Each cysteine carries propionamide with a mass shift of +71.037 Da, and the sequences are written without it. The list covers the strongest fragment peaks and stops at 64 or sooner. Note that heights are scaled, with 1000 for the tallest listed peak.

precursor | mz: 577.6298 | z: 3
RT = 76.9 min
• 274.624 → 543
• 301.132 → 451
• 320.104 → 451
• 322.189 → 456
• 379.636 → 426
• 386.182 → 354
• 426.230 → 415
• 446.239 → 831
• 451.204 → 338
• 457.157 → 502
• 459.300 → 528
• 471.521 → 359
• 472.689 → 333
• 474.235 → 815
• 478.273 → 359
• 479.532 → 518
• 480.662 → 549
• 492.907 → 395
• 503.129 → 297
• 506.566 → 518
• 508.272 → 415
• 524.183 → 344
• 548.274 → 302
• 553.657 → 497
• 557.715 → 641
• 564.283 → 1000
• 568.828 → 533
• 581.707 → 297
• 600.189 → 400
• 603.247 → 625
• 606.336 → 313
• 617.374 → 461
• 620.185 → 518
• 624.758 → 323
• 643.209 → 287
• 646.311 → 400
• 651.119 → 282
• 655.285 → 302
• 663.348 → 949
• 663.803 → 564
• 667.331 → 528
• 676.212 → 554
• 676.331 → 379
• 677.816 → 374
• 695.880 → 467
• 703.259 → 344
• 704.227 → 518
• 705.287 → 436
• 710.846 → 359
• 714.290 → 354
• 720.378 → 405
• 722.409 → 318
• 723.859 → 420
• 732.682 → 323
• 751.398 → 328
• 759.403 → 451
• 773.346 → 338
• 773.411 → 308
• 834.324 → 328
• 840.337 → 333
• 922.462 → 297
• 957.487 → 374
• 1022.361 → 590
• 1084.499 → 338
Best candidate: GVAHLWQEFVLEM(+15.99)R
Assignment confidence: 90%
Formula: C79H119N21O21S
Monoisotopic mass: 1729.8610 Da
Share of listed intensity explained: 11%
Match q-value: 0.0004
Source protein: Rab3 GTPase-activating protein catalytic subunit (RAB3GAP1, Q15042)
Protein positions: 476-489
Neutral mass: 1729.868 Da
Stretches of unproven order: G1-L5, W6-F9, E12-R14
Labelled peaks: y3 = 451.204, b5 = 478.273, y4 = 564.283, y5-17 = 646.311, y5 = 663.348

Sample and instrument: The sample derives from Homo sapiens. Conditions of this sample: material: cerebral cortex; clinical group: chronic traumatic encephalopathy; extract: sarkosyl-insoluble fraction. The proteins had been digested by trypsin. Acquired on timsTOF Pro.